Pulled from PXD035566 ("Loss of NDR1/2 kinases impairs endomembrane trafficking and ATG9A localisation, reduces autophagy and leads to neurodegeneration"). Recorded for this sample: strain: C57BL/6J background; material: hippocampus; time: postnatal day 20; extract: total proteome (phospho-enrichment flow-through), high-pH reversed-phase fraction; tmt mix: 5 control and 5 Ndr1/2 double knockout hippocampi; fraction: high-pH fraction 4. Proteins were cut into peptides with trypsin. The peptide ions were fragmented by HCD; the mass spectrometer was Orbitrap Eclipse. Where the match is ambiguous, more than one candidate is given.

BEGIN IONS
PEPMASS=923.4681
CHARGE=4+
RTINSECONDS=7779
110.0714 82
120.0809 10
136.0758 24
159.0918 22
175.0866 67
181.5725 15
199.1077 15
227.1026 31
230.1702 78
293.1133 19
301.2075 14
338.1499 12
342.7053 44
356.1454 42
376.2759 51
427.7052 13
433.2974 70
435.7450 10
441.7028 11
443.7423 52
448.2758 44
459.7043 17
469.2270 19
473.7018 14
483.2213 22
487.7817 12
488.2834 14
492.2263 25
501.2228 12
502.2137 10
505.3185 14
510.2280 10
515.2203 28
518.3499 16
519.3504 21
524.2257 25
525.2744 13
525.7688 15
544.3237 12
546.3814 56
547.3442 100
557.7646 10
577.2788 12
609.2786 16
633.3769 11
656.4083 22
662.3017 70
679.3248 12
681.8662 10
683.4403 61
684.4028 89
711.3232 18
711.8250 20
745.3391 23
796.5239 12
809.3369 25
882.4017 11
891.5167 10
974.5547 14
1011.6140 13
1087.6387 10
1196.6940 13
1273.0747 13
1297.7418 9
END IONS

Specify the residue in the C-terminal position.
Lysine (K)

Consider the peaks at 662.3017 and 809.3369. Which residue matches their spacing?
Difference 147.0352, in line with methionine (M) with oxidation (residue mass 147.0354).

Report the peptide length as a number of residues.
The peptide has 29 residues.

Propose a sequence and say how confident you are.
[+229.1629]-MGEDM[+15.9949]HTIGFGIYEVPEELTGQTNIHLGK[+229.1629] - near certain, 98%

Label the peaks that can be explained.
110.07 → imm. H
120.08 → imm. F
136.08 → imm. Y
230.17 → whole tag
356.15 → int. PEE
376.28 → y1
433.30 → y2
469.23 → int. PEEL
473.70 → b6^2+
515.22 → b7-18^2+
524.23 → b7^2+
546.38 → y3
609.28 → b9^2+
662.30 → b4
683.44 → y4
711.32 → b11^2+
711.83 → b11^2+ 13C
745.34 → b5-64
796.52 → y5
809.34 → b5
882.40 → b6-64
1011.61 → y7
1196.69 → y9
1297.74 → y10

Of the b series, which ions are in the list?
b4, b5, b6, b7, b9 and b11.

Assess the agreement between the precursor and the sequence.
Theory gives m/z 923.4692; the error is then -1.1 ppm.

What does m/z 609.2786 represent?
You are looking at b9^2+ at m/z 609.2786, which corresponds to the first 9 residues (MGEDMHTIG), charge 2+.

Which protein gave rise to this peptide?
Calpain-2 catalytic subunit (Capn2, O08529), residues 422 to 450 (other genes whose proteins hold it: 1).